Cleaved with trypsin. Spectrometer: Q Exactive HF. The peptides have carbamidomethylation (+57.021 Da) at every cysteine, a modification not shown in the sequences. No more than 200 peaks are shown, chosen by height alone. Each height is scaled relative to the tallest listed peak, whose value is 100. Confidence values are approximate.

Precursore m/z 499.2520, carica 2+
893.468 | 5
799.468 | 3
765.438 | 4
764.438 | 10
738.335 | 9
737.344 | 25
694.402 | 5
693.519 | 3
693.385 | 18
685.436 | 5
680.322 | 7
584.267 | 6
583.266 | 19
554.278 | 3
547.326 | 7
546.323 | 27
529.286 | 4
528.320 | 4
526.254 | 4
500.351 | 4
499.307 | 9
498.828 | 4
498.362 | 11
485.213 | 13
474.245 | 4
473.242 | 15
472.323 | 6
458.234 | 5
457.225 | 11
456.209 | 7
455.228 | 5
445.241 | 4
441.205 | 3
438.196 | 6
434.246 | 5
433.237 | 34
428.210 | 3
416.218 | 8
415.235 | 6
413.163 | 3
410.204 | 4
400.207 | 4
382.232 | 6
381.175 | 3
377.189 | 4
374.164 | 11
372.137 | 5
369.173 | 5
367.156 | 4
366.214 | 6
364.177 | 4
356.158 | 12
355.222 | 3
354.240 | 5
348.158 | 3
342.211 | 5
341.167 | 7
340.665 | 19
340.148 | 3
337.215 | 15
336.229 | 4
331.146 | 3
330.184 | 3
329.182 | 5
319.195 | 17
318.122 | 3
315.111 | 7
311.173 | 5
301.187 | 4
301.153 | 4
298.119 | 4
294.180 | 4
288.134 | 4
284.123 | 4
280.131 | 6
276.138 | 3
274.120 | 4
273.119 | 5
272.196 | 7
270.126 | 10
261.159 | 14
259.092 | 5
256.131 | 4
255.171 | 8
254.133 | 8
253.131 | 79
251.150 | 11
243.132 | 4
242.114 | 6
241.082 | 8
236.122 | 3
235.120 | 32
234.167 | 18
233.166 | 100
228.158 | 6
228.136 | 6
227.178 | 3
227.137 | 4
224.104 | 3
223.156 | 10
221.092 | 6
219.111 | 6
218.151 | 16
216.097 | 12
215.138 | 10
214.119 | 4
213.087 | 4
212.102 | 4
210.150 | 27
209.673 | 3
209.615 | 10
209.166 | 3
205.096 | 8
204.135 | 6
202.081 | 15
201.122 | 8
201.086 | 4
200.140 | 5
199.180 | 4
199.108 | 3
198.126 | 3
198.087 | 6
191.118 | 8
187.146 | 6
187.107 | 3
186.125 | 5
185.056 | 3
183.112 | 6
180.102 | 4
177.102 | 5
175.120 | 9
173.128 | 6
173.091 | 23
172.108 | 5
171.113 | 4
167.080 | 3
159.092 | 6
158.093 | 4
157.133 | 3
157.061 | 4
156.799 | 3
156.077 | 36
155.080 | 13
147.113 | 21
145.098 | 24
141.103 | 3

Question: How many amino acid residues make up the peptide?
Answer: 9 residues long.

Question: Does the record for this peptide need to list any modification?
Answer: No reportable modification.

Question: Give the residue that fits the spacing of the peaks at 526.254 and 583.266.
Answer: The observed gap, 57.012, agrees with the residue mass of glycine (G), 57.021.

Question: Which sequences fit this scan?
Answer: FIGPGCLPH
Reliability: 0.99

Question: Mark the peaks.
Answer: {"156.077": "y1", "212.102": "int. GPG", "233.166": "a2", "234.167": "a2 13C", "235.120": "y2-H2O", "236.122": "y2-H2O 13C", "253.131": "y2", "254.133": "y2 13C", "261.159": "b2", "315.111": "int. PGC", "331.146": "int. GCL", "340.665": "y6++", "341.167": "y6++ 13C", "366.214": "y3", "369.173": "y7++", "372.137": "int. GPGC", "415.235": "b4", "526.254": "y4", "583.266": "y5", "584.267": "y5 13C", "680.322": "y6", "737.344": "y7"}

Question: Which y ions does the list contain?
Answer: y1, y2, y3, y4, y5, y6 and y7.

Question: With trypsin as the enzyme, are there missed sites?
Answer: None present.

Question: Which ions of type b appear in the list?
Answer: b2 and b4.